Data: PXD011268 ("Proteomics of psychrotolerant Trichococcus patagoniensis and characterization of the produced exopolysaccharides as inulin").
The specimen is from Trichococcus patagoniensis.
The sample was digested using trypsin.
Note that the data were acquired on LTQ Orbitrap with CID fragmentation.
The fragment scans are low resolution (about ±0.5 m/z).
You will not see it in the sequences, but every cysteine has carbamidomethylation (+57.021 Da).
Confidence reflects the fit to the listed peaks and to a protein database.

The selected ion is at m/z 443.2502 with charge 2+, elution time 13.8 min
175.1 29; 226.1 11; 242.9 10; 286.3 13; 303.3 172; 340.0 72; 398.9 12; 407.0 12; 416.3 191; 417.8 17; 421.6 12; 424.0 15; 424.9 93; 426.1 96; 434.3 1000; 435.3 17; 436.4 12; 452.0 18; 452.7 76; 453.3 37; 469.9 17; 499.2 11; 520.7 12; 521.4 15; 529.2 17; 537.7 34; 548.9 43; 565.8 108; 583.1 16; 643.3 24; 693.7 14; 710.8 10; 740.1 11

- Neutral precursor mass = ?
  The value is 884.486 Da, the product of (m/z − 1.00728) and 2.

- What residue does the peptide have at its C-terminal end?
  R, arginine.

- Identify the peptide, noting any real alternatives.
  1. QNNLIQR 0.99

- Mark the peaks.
  175.1: y(1)
303.3: y(2)
340.0: b(3)-NH3
416.3: y(3)
434.3: precursor-H2O++
453.3: b(4)-NH3
643.3: y(5)

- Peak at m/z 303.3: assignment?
  m/z 303.3 is labelled y(2), which refers to the last 2 residues (QR), charge 1+.

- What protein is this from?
  FeoA-like protein (C8U37_10217, A0A2T5IQ12), residues 126 to 132.